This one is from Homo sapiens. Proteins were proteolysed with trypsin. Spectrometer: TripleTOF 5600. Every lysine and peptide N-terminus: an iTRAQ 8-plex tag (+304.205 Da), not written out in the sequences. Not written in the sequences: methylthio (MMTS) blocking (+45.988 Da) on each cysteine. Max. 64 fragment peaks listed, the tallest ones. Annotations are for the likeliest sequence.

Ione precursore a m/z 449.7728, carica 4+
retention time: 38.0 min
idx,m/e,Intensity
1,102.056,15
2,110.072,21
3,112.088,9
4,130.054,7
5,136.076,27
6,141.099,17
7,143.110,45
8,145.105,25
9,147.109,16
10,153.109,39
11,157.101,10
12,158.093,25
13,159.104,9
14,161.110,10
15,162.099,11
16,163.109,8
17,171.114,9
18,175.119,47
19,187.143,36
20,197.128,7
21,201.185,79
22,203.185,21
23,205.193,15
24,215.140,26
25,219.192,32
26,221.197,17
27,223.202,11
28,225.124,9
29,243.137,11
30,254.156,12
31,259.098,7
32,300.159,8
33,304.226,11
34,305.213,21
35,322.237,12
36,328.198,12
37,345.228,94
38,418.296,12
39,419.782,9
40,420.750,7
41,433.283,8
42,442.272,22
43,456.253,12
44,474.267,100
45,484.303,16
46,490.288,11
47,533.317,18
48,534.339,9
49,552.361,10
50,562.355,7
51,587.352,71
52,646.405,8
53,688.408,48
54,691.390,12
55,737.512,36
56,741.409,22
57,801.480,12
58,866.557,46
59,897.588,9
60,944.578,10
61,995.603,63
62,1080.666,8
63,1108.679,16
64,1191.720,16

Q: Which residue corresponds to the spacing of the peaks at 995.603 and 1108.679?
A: That is a gap of 113.076, so it matches leucine or isoleucine (L/I) (residue mass 113.084).

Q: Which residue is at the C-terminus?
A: The residue is arginine (R).

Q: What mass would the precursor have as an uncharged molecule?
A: Using (m/z − 1.00728) × 4, the mass is 1795.062 Da.

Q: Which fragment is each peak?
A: [(175.119, "y(1)"), (345.228, "y(3)"), (474.267, "y(4)"), (587.352, "y(5)"), (688.408, "y(6)"), (801.480, "y(7)"), (737.512, "b(1)"), (866.557, "b(2)"), (995.603, "b(3)"), (1108.679, "b(4)"), (158.093, "y(1)-17"), (328.198, "y(3)-17"), (456.253, "y(4)-18"), (1191.720, "b(5)-18"), (171.114, "internal-GI"), (187.143, "internal-LT-28"), (197.128, "internal-LT-18"), (215.140, "internal-LT"), (102.056, "imm E"), (112.088, "imm R-17"), (305.213, "tag ion")]

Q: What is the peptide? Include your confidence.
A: KEELTLEGIR (firm)

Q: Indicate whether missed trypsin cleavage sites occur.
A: 1 missed, following K1.